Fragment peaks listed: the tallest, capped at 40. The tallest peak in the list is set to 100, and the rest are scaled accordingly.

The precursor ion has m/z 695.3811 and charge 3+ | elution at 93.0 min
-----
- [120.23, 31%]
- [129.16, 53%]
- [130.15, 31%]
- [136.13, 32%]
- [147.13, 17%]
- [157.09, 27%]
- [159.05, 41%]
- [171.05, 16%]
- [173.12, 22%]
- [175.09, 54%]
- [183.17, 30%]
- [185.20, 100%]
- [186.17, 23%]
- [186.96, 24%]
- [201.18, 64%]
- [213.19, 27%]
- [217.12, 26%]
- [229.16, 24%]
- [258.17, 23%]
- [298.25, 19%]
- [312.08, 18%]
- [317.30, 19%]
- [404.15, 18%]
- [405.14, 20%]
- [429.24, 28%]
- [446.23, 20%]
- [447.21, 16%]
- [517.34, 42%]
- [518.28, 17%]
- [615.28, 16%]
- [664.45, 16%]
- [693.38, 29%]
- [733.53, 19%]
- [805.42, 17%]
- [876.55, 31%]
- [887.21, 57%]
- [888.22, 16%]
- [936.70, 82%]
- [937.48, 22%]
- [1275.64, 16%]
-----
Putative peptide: VIVGNGLRPAIWDEFIER
Certainty: fairly high, 90%
Formula: C96H150N26O26
Theoretical neutral mass: 2083.1215 Da
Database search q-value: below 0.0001
Source protein: Fatty-acid-CoA ligase FadD6 (fadD6, I7GER0)
Residues: 314-331
Taxon: Mycolicibacterium smegmatis
What each peak is: 175.09 -> y1+, 693.38 -> y5+, 1275.64 -> y10+, 887.21 -> y15++, 936.70 -> y16++, 213.19 -> b2+, 312.08 -> b3+, 157.09 -> y1-H2O+, 185.20 -> a2+, 405.14 -> b8++ or y6++, 120.23 -> F immonium, 159.05 -> W immonium

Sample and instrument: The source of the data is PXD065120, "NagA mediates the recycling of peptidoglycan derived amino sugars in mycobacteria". The specimen is from Mycolicibacterium smegmatis. Conditions of this sample: material: whole cells; medium: Middlebrook 7H9; time: mid-exponential phase (OD600 0.8); genotype: wild type. The proteins were cleaved with trypsin. The instrument was Orbitrap Fusion. Fragment masses are of low resolution, good to about 0.5 m/z.